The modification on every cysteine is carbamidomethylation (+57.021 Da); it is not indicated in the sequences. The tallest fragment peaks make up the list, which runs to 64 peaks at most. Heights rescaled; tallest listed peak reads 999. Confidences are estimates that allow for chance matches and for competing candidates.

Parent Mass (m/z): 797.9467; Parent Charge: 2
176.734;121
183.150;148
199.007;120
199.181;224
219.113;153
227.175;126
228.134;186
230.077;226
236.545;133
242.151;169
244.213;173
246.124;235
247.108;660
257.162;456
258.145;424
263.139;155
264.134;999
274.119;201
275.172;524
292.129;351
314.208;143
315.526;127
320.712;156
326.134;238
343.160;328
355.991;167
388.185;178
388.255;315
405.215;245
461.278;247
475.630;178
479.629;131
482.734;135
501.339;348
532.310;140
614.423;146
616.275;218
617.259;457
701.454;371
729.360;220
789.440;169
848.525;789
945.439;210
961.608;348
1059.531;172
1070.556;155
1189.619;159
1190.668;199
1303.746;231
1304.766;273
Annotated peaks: y2 = 275.172 | y3 = 388.255 | y4 = 501.339 | y5 = 614.423 | y6 = 701.454 | y7 = 848.525 | y8 = 961.608 | y10 = 1190.668 | b2 = 292.129 | b3 = 405.215 | y2-H2O = 257.162 | y2-NH3 = 258.145 | b2-H2O = 274.119 | b3-NH3 = 388.185 | b5-H2O = 616.275 | b5-NH3 = 617.259 | b6-H2O = 729.360 | b10-H2O = 1189.619 | a2 = 264.134 | int. IL-CO = 199.181 | int. IL = 227.175 | int. LN = 228.134 | int. ND = 230.077 | int. IQ = 242.151 | int. SIL = 314.208 | int. LND = 343.160 | int. IFSI = 461.278
Possible identities:
1. QYLNDIFSILIQK: 0.99
Calculated monoisotopic mass: 1593.8766 Da; Mass error: +1.4 ppm; Matched intensity: 66%; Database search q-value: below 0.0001; From protein: Uncharacterized protein (EHI_015230, C4M0W1); Protein positions: 328-340; Precursor neutral mass: 1593.879 Da

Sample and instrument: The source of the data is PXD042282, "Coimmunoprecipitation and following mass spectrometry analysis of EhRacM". Sample from Entamoeba histolytica HM-1:IMSS. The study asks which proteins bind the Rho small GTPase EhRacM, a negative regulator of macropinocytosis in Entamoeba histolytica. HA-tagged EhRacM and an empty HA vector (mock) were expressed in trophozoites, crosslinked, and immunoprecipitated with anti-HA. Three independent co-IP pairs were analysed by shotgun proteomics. Recorded for this sample: strain: HM-1:IMSS; material: trophozoites; genotype: HA-EhRacM overexpression; treatment: DSP crosslinking; medium: BIS medium; extract: anti-HA co-immunoprecipitation eluate. Digestion: trypsin. The instrument was Orbitrap Fusion Lumos.